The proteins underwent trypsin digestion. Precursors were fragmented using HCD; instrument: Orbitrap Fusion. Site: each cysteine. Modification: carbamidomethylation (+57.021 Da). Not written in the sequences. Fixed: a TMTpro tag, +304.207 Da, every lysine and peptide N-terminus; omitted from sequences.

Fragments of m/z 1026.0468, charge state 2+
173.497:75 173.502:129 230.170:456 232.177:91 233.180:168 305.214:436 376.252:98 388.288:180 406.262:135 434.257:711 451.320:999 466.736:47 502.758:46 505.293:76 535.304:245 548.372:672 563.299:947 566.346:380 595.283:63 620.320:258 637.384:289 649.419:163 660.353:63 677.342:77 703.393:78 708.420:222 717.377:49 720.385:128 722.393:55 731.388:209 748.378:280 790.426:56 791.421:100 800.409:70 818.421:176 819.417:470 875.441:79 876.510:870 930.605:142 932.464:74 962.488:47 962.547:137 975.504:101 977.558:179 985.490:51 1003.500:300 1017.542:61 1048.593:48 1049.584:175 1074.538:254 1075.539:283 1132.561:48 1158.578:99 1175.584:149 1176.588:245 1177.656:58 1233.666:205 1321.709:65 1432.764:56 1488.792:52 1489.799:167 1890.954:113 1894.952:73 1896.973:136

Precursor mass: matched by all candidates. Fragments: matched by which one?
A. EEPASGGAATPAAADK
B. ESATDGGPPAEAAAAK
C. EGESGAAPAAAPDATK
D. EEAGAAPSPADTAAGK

Candidate A, EEPASGGAATPAAADK. Matches among the b and y ions: 19 for A, 2 for B, 7 for C and 4 for D.

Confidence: 99%
Assignments: y1+ at 451.320, y2+ at 566.346, y3+ at 637.384, y4+ at 708.420, y6+ at 876.510, y7+ at 977.558, y8+ at 1048.593, y11+ at 1233.666, y14+ at 1488.792, b1+ at 434.257, b2+ at 563.299, b3+ at 660.353, b4+ at 731.388, b5+ at 818.421, b6+ at 875.441, b7+ at 932.464, b8+ at 1003.500, b9+ at 1074.538, b10+ at 1175.584, b5-H2O+ at 800.409, b8-H2O+ at 985.490, a1+ at 406.262, a2+ at 535.304, a4+ at 703.393, a5+ at 790.426, a8+ at 975.504, precursor-NH3++ at 1017.542, whole tag at 305.214, b9+ iso1 at 1075.539